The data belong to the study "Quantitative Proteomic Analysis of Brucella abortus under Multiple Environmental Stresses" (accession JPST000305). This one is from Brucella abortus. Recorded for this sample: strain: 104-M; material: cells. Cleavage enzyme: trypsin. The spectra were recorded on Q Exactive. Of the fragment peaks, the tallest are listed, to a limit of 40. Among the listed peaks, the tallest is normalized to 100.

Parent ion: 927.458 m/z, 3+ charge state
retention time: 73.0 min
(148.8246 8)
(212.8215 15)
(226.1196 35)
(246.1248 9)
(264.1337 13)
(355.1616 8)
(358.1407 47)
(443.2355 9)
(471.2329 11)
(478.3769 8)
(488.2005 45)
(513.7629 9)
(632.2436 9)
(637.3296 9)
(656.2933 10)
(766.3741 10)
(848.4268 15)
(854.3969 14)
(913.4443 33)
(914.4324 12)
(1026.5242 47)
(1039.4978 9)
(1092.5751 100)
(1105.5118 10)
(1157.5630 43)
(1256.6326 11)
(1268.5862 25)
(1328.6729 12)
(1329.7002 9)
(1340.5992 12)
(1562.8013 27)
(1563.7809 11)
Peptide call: DLVTHAEFIMVALDADGKPTPAPQED, very likely
Molecular formula: C122H190N30O42S
Calculated monoisotopic mass: 2779.3375 Da
Backbone bonds with an ion: 11 of 25
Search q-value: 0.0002
Source protein: Long-chain acyl-CoA thioester hydrolase, hypothetical (BruAb1_1502, Q57C04)
Protein's organism: Brucella abortus
Marked peaks:
ion	m/z
b9	1026.5242
y4	488.2005
b10	1157.5630
b8	913.4443
y8	854.3969
y13	1340.5992
b11	1256.6326
y6	656.2933
b7	766.3741
y10	1039.4978
b6	637.3296
b9^2	513.7629
internal PQE	355.1616